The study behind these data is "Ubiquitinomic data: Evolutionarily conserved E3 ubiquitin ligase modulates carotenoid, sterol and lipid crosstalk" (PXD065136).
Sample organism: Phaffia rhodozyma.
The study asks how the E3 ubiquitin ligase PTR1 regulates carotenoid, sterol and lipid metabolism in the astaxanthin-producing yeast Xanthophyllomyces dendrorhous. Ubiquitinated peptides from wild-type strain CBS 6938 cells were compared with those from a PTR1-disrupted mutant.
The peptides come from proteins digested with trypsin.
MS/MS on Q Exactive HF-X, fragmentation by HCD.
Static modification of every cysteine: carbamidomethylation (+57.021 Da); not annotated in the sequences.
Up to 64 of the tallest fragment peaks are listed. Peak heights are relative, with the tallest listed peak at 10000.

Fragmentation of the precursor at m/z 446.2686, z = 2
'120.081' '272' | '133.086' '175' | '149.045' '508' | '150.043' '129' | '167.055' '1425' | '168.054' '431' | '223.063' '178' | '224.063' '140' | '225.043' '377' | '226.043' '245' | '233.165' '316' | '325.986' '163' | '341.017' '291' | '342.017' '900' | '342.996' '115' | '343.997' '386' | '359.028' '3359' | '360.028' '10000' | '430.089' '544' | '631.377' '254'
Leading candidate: FISIIGNK (confidence 60%)
Neutral mass: 890.523 Da
Assigned peaks: 631.377 -> b6, 233.165 -> a2, 120.081 -> immonium F